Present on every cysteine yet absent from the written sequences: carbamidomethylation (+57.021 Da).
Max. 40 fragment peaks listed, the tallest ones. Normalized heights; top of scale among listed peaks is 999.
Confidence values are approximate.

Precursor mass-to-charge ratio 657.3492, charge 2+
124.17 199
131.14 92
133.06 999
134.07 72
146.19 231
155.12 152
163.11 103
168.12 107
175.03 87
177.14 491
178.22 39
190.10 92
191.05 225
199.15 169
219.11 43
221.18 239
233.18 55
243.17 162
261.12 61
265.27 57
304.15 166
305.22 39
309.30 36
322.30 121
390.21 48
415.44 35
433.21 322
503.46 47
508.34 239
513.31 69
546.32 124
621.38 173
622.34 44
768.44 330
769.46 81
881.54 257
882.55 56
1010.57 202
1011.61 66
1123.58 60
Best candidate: [+43.0058]-FLELFLGEFR (prob. 90%)
Modified residues: carbamylation on the N-terminus | Elemental formula: C64H92N14O16 | Calculated monoisotopic mass: 1312.6816 Da | Cleavages seen: 8 of 9 | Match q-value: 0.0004 | Order taken from the database: G7-E8
Interpreted peaks: y6 (768.44), b3 (433.21), y7 (881.54), y4 (508.34), b1 (191.05), y8 (1010.57), y5 (621.38), b2 (304.15), b4 (546.32), y2 (322.30), a1 (163.11), y1 (175.03), y6 isotope (769.46), y8 isotope (1011.61), y9 (1123.58), y7 isotope (882.55), y5 isotope (622.34)

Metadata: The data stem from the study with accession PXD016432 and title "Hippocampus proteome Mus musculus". Sampled organism(s): Mus musculus. Digestion: trypsin. MS instrument: Orbitrap Fusion ETD | fragmentation: HCD. Expect fragment mass errors of up to 0.5 m/z.